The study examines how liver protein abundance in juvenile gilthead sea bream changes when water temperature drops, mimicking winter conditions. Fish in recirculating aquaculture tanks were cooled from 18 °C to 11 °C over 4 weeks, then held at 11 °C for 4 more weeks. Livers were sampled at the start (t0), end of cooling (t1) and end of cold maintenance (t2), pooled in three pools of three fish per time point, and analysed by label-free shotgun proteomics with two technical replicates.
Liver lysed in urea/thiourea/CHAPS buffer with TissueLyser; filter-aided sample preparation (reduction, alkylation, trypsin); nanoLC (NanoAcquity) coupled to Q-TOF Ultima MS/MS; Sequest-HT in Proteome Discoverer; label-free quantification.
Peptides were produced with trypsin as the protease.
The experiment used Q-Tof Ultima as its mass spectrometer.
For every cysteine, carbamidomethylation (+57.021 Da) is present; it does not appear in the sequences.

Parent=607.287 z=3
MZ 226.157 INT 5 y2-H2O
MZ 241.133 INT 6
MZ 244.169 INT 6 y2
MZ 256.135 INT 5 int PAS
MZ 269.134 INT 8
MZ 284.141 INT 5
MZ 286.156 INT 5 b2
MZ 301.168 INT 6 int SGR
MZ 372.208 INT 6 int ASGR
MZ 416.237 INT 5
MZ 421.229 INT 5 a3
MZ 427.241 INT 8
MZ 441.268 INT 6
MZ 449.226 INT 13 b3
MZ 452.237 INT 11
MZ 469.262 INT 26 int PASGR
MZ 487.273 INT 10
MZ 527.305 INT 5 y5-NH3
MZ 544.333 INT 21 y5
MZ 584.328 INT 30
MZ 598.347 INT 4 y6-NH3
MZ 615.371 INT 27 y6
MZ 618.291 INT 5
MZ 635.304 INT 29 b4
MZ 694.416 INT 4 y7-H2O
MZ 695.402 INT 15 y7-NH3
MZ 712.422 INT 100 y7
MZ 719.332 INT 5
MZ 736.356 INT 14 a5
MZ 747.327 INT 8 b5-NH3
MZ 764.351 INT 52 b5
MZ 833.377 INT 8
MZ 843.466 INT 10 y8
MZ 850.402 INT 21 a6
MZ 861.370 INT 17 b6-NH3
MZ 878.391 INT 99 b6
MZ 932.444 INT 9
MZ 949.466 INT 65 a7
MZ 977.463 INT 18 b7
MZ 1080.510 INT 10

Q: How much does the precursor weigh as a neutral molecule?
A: Taking the proton mass 1.00728 off the m/z and then multiplying by 3 gives 1818.839 Da.

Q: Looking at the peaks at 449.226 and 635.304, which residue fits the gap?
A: The gap equals 186.078 and corresponds to tryptophan (W), which has a residue mass of 186.079.

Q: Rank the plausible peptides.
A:
1. REYWENVMPASGRPK [99%]

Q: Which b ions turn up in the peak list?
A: b2, b3, b4, b5, b6 and b7.

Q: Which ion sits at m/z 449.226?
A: Ion: b3. m/z: 449.226. Corresponds to the first 3 residues (REY), charge 1+.

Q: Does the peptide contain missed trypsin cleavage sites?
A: The missed-cleavage count is 1, with no cut after R1.

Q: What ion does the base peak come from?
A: The peak at m/z 712.422 is y7: the last 7 residues (PASGRPK), charge 1+.